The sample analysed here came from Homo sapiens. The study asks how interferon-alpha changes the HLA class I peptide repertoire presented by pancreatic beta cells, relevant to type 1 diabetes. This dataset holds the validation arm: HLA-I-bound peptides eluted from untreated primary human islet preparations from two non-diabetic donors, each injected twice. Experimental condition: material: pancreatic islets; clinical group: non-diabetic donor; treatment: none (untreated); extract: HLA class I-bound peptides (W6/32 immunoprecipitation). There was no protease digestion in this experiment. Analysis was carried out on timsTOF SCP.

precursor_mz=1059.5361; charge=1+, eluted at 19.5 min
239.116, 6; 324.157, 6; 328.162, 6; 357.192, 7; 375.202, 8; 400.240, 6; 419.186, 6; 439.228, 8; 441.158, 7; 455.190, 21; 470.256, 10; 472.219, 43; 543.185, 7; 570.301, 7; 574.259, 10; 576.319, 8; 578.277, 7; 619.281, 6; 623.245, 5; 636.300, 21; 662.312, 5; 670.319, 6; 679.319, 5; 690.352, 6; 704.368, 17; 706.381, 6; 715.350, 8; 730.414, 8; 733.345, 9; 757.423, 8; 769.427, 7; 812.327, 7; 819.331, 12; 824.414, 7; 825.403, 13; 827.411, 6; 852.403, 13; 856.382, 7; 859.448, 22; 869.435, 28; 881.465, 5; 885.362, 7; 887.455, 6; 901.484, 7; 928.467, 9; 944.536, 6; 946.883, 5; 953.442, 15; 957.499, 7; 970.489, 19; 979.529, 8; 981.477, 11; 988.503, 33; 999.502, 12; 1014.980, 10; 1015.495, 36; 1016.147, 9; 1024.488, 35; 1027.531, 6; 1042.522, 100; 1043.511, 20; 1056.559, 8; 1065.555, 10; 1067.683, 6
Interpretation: AERDFIHTA [almost certain]
Molecular formula: C46H70N14O15
Precursor mass error: +13.5 ppm
Explained intensity: 44%
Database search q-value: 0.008
From protein: Endophilin-B2 (SH3GLB2, Q9NR46)
Location: 128-136
Precursor neutral mass: 1058.529 Da
Order taken from the database: none
Marked peaks:
239.116, 6 "HT internal"; 324.157, 6 "n/a"; 328.162, 6 "y3"; 357.192, 7 "b3"; 375.202, 8 "n/a"; 400.240, 6 "n/a"; 419.186, 6 "n/a"; 439.228, 8 "n/a"; 441.158, 7 "n/a"; 455.190, 21 "b4-NH3"; 470.256, 10 "n/a"; 472.219, 43 "b4"; 543.185, 7 "n/a"; 570.301, 7 "y5-H2O"; 574.259, 10 "n/a"; 576.319, 8 "n/a"; 578.277, 7 "n/a"; 619.281, 6 "b5"; 623.245, 5 "n/a"; 636.300, 21 "n/a"; 662.312, 5 "n/a"; 670.319, 6 "n/a"; 679.319, 5 "n/a"; 690.352, 6 "n/a"; 704.368, 17 "n/a"; 706.381, 6 "n/a"; 715.350, 8 "b6-NH3"; 730.414, 8 "n/a"; 733.345, 9 "n/a"; 757.423, 8 "n/a"; 769.427, 7 "n/a"; 812.327, 7 "n/a"; 819.331, 12 "n/a"; 824.414, 7 "n/a"; 825.403, 13 "n/a"; 827.411, 6 "n/a"; 852.403, 13 "b7-NH3"; 856.382, 7 "n/a"; 859.448, 22 "y7"; 869.435, 28 "b7"; 881.465, 5 "n/a"; 885.362, 7 "n/a"; 887.455, 6 "n/a"; 901.484, 7 "n/a"; 928.467, 9 "n/a"; 944.536, 6 "n/a"; 946.883, 5 "n/a"; 953.442, 15 "b8-NH3"; 957.499, 7 "n/a"; 970.489, 19 "b8"; 979.529, 8 "n/a"; 981.477, 11 "n/a"; 988.503, 33 "y8"; 999.502, 12 "n/a"; 1014.980, 10 "n/a"; 1015.495, 36 "n/a"; 1016.147, 9 "n/a"; 1024.488, 35 "n/a"; 1027.531, 6 "n/a"; 1042.522, 100 "p-NH3"; 1043.511, 20 "p-NH3 iso1"; 1056.559, 8 "n/a"; 1065.555, 10 "n/a"; 1067.683, 6 "n/a"